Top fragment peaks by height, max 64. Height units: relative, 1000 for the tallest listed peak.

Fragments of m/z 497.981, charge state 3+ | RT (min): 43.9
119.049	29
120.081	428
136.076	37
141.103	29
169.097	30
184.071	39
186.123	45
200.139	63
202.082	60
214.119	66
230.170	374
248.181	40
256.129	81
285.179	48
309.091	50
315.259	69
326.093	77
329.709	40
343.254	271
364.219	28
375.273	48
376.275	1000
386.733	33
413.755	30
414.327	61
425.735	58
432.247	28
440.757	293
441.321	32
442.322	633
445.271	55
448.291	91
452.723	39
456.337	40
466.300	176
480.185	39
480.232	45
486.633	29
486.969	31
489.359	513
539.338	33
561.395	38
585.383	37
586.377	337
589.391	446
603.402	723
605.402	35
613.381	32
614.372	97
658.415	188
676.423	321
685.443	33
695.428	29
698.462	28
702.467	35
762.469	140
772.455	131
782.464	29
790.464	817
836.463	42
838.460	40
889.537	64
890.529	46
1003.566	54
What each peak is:
m/z 376.28: y1
m/z 790.46: b5
m/z 603.40: y3
m/z 442.32: b2
m/z 489.36: y2
m/z 589.39: b3
m/z 120.08: immonium F
m/z 230.17: cleaved tag
m/z 586.38: y3-NH3
m/z 676.42: b4
m/z 343.25: b1
m/z 658.42: b4-H2O
m/z 762.47: a5
m/z 772.46: b5-H2O
m/z 315.26: a1
m/z 214.12: int. NV
m/z 889.54: b6
m/z 414.33: a2
m/z 202.08: int. SN
m/z 186.12: int. NV-CO
m/z 184.07: int. SN-H2O
m/z 561.40: a3
m/z 702.47: y4
m/z 685.44: y4-NH3
Top hit: (+229.16)-LVFSNVNLK(+229.16), probability 99%
Modified residues: a TMT 6/10/11-plex tag on the N-terminus and a TMT 6/10/11-plex tag on K9 | Elemental formula: C64[13C]8H120N14[15N]2O17 | Explained intensity: 76% | Cleavages seen: 8 of 8 | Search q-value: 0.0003 | Protein: DNA damage-binding protein 1 (Ddb1, Q3U1J4) | Species: Mus musculus | Precursor neutral mass: 1490.921 Da | Order not shown by the fragments: none

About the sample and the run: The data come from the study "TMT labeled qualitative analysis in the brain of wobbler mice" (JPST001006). The specimen is from Mus musculus. Conditions of this sample: material: brain; tmt mix: wobbler and wild type; fraction: 12. The protein sample was treated with trypsin for digestion. For these measurements the instrument was Q Exactive.